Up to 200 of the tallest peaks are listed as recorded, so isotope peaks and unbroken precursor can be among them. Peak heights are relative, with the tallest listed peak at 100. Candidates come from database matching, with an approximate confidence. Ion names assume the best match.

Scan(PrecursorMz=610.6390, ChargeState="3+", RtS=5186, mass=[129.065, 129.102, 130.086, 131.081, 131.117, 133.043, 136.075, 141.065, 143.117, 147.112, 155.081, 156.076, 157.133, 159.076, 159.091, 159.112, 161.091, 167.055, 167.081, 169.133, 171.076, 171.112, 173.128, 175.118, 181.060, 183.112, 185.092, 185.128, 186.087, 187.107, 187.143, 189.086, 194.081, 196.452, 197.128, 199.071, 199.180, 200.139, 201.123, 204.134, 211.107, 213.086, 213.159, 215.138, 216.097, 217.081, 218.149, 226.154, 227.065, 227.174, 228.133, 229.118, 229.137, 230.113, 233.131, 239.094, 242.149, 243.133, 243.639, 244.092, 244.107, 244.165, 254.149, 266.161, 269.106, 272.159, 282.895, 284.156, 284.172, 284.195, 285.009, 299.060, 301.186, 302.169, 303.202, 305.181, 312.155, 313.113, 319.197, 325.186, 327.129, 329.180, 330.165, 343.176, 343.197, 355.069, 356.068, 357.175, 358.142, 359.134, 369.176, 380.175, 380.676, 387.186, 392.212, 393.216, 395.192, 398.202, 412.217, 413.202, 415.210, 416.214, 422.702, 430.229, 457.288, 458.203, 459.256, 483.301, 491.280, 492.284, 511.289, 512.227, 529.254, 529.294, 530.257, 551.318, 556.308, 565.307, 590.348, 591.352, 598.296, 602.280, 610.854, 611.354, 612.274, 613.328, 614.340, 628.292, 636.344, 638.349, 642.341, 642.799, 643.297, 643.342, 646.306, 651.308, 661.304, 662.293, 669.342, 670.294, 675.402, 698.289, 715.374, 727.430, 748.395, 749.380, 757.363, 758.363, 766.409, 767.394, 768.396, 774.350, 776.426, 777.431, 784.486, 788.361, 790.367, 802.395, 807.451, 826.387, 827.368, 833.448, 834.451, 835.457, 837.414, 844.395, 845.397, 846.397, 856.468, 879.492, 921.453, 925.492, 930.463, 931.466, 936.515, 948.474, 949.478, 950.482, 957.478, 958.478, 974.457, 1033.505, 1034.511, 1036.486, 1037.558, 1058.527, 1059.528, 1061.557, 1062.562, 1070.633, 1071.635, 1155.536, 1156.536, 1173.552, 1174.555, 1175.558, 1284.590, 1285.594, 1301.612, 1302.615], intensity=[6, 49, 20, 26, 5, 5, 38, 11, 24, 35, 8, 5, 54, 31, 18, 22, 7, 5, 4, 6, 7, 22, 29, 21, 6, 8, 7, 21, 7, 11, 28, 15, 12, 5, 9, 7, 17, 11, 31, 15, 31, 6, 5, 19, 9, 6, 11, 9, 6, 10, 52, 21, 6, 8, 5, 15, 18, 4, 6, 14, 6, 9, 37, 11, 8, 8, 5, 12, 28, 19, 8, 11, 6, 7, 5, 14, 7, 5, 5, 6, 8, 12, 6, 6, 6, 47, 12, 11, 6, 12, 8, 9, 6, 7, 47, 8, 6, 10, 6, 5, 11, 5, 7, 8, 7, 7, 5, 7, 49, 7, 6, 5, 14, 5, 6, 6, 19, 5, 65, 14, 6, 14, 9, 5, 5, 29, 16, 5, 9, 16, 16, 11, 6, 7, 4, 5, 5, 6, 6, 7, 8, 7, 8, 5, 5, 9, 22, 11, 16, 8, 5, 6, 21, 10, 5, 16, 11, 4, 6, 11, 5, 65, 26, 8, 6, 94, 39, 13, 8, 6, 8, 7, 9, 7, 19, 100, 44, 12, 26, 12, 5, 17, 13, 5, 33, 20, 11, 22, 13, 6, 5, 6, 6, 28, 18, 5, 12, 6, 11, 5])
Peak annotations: 147.112 y1 +K, 284.172 y2 +H, 415.210 y3 +M, 529.254 y4 +N, 642.341 y5 +L, 757.363 y6 +D, 844.395 y7 +S, 422.702 y7 2+, 957.478 y8 +I, 1058.527 y9 +T, 1173.552 y10 +D, 1301.612 y11 +Q, 651.308 y11 2+, 228.133 b2 +VQ, 329.180 b3 +T, 529.294 b5 +SL, 129.102 y1-H2O, 130.086 y1-NH3, 266.161 y2-H2O, 512.227 y4-NH3, 826.387 y7-H2O, 827.368 y7-NH3, 1155.536 y10-H2O, 1284.590 y11-NH3, 642.799 y11-NH3 2+, 211.107 b2-NH3, 312.155 b3-NH3, 398.202 b4-H2O, 511.289 b5-H2O, 200.139 a2, 301.186 a3, 302.169 int. TSL, 330.165 int. DTI, 357.175 int. LQD, 430.229 int. QTSL, 229.137 b2 13C, 416.214 y3 13C, 530.257 y4 13C, 643.297 y11-NH3 2+ 13C, 643.342 y5 13C, 758.363 y6 13C, 845.397 y7 13C, 846.397 y7 13C2, 958.478 y8 13C, 1059.528 y9 13C, 1156.536 y10-H2O 13C, 1174.555 y10 13C, 1175.558 y10 13C2, 1285.594 y11-NH3 13C, 1302.615 y11 13C
Hits:
1) VQTSLQDTISDLNMHK (confidence 0.99)
Cleavages seen: 13 of 15; Taxon: Sparus aurata; Measured neutral mass: 1828.895 Da; Stretches of unproven order: V1-Q2, S4-L5
Probable second peptide in the scan: GTLDGWVVSSAK [z=2] - 159.076 b2, 218.149 y2, 272.159 b3, 305.181 y3, 387.186 b4, 392.212 y4, 491.280 y5, 590.348 y6, 776.426 y7, 833.448 y8, 948.474 y9, 1061.557 y10

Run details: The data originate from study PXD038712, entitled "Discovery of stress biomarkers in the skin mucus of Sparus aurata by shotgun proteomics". The origin of the sample is Sparus aurata. The peptides result from digestion with trypsin. Note that the instrument was Q Exactive.